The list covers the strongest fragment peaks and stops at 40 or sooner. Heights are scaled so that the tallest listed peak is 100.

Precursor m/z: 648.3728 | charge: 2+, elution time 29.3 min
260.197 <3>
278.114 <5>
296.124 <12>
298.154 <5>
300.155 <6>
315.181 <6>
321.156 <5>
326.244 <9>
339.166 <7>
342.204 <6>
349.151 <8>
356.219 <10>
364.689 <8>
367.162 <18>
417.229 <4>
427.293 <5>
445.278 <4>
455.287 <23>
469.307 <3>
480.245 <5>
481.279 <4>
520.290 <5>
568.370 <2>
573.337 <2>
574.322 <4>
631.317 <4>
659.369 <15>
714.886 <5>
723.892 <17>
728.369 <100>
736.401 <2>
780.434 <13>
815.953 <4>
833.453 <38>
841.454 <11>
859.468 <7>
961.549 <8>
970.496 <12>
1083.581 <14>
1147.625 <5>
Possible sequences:
1. LVLEIPGGVAGDR (90%)
Elemental formula: C57H98N16O18; Calculated mass: 1294.7245 Da; Error: +5.0 ppm; Share of listed intensity explained: 48%; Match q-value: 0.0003; Source protein: Uncharacterized protein (MXAN_4674, Q1D3D3); Position in protein: 283-295; Organism: Myxococcus xanthus; Order not fixed by the main ion series: L1-V2, G7-R13
Peak annotations:
260.197 <3> = ?
278.114 <5> = ?
296.124 <12> = ?
298.154 <5> = ?
300.155 <6> = ?
315.181 <6> = ?
321.156 <5> = ?
326.244 <9> = b3
339.166 <7> = ?
342.204 <6> = VLE internal
349.151 <8> = ?
356.219 <10> = LEI internal
364.689 <8> = y8^2
367.162 <18> = ?
417.229 <4> = ?
427.293 <5> = a4
445.278 <4> = ?
455.287 <23> = b4
469.307 <3> = ?
480.245 <5> = ?
481.279 <4> = ?
520.290 <5> = ?
568.370 <2> = b5
573.337 <2> = ?
574.322 <4> = ?
631.317 <4> = y7
659.369 <15> = ?
714.886 <5> = ?
723.892 <17> = ?
728.369 <100> = y8
736.401 <2> = ?
780.434 <13> = ?
815.953 <4> = ?
833.453 <38> = ?
841.454 <11> = y9
859.468 <7> = ?
961.549 <8> = ?
970.496 <12> = y10
1083.581 <14> = y11
1147.625 <5> = ?

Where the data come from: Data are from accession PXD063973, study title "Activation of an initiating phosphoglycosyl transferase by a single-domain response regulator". Sample: Myxococcus xanthus DK 1622. The sample: strain: DK1622 background; material: cells. Digestion was done with trypsin. MS/MS on Orbitrap Exploris 480, fragmentation by HCD.